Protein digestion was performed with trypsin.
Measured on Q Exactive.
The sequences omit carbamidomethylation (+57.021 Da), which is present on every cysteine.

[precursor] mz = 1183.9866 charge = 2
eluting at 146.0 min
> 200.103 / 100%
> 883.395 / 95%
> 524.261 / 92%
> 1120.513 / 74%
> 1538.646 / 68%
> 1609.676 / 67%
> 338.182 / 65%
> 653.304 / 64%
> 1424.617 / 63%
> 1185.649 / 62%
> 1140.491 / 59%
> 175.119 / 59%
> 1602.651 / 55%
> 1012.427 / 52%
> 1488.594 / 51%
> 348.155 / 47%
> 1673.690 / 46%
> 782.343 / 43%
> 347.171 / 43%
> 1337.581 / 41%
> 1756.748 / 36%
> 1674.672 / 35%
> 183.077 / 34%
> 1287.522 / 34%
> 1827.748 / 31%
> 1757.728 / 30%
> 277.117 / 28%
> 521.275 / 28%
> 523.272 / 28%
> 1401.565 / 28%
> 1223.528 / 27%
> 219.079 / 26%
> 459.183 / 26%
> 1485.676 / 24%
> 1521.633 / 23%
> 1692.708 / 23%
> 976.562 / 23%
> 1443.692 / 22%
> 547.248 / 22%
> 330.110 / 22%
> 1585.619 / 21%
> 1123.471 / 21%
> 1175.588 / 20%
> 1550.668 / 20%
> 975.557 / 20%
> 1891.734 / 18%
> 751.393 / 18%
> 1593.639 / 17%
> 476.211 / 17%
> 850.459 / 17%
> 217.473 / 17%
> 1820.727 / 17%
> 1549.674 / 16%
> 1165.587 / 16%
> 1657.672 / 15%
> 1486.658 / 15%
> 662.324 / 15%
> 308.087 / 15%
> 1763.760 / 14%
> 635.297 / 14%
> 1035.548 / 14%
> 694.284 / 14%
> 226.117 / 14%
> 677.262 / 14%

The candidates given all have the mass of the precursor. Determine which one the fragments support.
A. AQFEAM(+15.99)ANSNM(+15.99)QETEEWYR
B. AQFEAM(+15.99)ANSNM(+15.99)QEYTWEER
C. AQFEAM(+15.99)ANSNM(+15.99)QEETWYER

Select A (AQFEAM(+15.99)ANSNM(+15.99)QETEEWYR). Matched b and y ions by option: 21 for A, 16 for B and 17 for C.

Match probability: 99%
Matched peaks: 200.103 (b2), 883.395 (y6), 524.261 (y3), 1538.646 (y12-CH4SO), 1609.676 (y13-CH4SO), 338.182 (y2), 653.304 (y4), 1140.491 (y8), 175.119 (y1), 1602.651 (y12), 1012.427 (y7), 1488.594 (y11), 348.155 (int(FEA)), 1673.690 (y13), 782.343 (y5), 347.171 (b3), 183.077 (b2-NH3), 1287.522 (y9), 1827.748 (y15-CH4SO), 277.117 (int(FE)), 1401.565 (y10), 1223.528 (y9-CH4SO), 219.079 (int(AM(+15.99))), 459.183 (b4-NH3), 547.248 (b5), 1585.619 (b14), 1123.471 (y8-NH3), 1891.734 (y15), 476.211 (b4), 1820.727 (y14), 635.297 (y4-H2O), 694.284 (b6), 677.262 (b6-NH3)